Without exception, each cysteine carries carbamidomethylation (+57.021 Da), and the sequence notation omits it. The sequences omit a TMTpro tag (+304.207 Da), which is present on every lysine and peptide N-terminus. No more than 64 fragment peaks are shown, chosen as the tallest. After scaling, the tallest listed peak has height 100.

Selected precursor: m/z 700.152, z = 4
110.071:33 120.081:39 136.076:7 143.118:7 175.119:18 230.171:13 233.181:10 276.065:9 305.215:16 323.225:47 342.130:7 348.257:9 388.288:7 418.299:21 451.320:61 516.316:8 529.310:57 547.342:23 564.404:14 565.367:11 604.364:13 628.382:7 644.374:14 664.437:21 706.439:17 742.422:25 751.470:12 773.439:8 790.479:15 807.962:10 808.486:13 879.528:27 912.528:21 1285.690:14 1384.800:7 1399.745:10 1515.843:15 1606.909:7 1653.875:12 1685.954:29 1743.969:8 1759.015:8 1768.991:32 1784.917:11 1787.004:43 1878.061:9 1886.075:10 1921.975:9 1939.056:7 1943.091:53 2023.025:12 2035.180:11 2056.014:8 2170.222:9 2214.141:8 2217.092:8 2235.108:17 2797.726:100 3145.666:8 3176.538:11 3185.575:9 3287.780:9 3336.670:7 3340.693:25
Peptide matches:
* ESLSGQAATRPLVATVGLNVPASVR [90%]
Mods: only the fixed ones | Molecular formula: C115[13C]7H210N34[15N]2O38 | Calculated monoisotopic mass: 2796.5782 Da | Matched intensity: 31% | Backbone bonds with an ion: 10 of 24 | Taxon: Rattus norvegicus
Peak annotations: 175.12: y1+ +R; 529.31: y5+; 628.38: y6+ +V; 742.42: y7+ +N; 912.53: y9+ +GL; 1515.84: b12+; 807.96: b13++ +V; 1685.95: b14+ +A; 1787.00: b15+ +T; 1886.08: b16+ +V; 1943.09: b17+ +G; 2170.22: b19+ +LN; 1768.99: b15-H2O+; 1759.02: a15+; 305.22: tag ion

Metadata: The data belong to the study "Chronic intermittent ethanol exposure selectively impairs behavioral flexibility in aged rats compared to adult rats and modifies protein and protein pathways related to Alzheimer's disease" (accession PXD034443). Species of origin: Rattus norvegicus. Sample details: material: hippocampus; time: aged (70 weeks old at start); tmt mix: ethanol gavage and water gavage rats; fraction: 12. enzyme=trypsin. Spectra from Q Exactive HF.